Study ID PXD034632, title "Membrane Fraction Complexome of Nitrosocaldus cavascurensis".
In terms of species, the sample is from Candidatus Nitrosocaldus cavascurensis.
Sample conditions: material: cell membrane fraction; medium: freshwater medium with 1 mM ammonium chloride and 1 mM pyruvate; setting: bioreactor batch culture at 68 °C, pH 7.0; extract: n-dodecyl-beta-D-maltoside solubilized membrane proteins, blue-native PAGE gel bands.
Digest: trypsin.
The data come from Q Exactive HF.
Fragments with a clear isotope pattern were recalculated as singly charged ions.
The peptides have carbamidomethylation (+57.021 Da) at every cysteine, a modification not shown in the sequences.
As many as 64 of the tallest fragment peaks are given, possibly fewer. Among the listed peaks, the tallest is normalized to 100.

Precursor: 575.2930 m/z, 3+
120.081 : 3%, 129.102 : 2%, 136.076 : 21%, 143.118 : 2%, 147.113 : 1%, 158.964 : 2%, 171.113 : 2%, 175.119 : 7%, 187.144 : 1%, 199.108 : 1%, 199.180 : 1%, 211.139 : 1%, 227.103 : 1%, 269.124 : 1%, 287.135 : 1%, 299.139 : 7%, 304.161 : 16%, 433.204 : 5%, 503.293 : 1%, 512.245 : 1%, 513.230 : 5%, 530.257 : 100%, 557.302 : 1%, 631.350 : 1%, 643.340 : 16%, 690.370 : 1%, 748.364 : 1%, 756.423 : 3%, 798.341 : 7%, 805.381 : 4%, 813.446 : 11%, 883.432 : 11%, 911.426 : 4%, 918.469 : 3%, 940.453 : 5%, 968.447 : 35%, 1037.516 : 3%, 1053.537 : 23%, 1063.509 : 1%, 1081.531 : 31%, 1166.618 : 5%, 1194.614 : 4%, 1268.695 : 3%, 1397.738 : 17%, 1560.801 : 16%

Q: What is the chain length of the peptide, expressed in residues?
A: 14 residues.

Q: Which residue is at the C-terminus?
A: R (arginine).

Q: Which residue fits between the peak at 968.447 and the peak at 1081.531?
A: The interval measures 113.084 and matches leucine or isoleucine (L/I), residue mass 113.084.

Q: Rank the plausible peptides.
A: YYEREGIGLLPEER, very strong

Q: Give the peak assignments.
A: 175.119 y1 +R, 304.161 y2 +E, 433.204 y3 +E, 530.257 y4 +P, 643.340 y5 +L, 756.423 y6 +L, 813.446 y7 +G, 1268.695 y11, 1397.738 y12 +E, 1560.801 y13 +Y, 798.341 b6, 911.426 b7 +I, 968.447 b8 +G, 1081.531 b9 +L, 1194.614 b10 +L, 287.135 y2-NH3, 512.245 y4-H2O, 513.230 y4-NH3, 690.370 y12-H2O(2+), 299.139 a2, 883.432 a7, 940.453 a8, 1053.537 a9, 1166.618 a10, 143.118 GI-CO internal, 171.113 GI internal, 199.108 PE-CO internal, 227.103 PE internal, 136.076 imm. Y

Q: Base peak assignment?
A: Peak m/z 530.257 -> y4: the last 4 residues (PEER), charge 1+.

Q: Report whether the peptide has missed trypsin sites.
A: The count is 1, after R4.

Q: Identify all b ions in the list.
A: b6, b7, b8, b9 and b10.

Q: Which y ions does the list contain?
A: y1, y2, y3, y4, y5, y6, y7, y11, y12 and y13.